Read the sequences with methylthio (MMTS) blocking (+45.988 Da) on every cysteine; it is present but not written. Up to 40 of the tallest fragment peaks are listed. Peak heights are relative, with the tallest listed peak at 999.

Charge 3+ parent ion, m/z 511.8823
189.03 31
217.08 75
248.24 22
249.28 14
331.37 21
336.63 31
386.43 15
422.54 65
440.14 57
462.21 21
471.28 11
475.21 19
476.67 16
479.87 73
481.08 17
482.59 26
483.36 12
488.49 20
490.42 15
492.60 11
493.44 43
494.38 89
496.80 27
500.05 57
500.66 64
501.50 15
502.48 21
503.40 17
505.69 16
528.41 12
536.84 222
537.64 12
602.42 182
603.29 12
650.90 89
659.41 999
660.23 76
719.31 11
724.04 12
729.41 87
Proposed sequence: SENMNN[Deamidated]GDGEGRPR
Certainty: 60%
Measured neutral mass: 1532.625 Da
Ion assignments: 189.03 = a2 | 217.08 = b2 | 422.54 = y8(2+) | 462.21 = b4 | 479.87 = y9(2+) | 536.84 = y10(2+) | 602.42 = y11(2+) | 659.41 = y12(2+)

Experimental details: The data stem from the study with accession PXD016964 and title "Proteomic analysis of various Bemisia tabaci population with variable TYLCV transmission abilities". This sample is of Bemisia tabaci origin. The sample: material: whole adult insects; medium: cotton seedlings. Digested with trypsin. Instrument used: LTQ Orbitrap Velos. Expect fragment mass errors of up to 0.5 m/z.